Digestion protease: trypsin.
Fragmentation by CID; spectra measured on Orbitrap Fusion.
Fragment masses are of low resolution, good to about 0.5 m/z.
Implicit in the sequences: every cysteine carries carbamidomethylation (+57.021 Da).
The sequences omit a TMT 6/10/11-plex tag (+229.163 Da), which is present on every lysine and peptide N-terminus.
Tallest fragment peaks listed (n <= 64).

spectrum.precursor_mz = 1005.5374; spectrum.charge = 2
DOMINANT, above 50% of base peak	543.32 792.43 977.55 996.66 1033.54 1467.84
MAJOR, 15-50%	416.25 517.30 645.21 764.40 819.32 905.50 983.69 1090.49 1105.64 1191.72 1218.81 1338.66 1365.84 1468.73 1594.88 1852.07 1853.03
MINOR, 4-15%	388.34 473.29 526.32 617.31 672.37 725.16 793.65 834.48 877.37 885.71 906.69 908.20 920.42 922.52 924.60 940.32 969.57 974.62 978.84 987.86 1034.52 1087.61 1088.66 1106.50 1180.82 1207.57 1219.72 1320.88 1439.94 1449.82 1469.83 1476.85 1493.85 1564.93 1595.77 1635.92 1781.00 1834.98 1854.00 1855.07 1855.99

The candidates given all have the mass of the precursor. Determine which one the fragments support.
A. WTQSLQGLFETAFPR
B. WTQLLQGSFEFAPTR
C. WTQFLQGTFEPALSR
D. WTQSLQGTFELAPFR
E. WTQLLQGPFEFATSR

(C)
Matching the b and y ions to the spectrum gives 6 for A, 6 for B, 22 for C, 6 for D and 6 for E.

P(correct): 0.99
Ion assignments:
543.32,y5
672.37,y6
819.32,y7
920.42,y8
977.55,y9
1105.64,y10
1218.81,y11
1365.84,y12
1493.85,y13
1594.88,y14
416.25,b1
517.30,b2
645.21,b3
792.43,b4
905.50,b5
1033.54,b6
1090.49,b7
1191.72,b8
1338.66,b9
1467.84,b10
1564.93,b11
1635.92,b12
526.32,y5-NH3
1087.61,y10-H2O
1476.85,y13-NH3
1320.88,b9-H2O
1449.82,b10-H2O
388.34,a1
617.31,a3
764.40,a4
877.37,a5
996.66,precursor-H2O^2
906.69,b5+i
1034.52,b6+i
1088.66,y10-H2O+i
1106.50,y10+i
1219.72,y11+i
1468.73,b10+i
1595.77,y14+i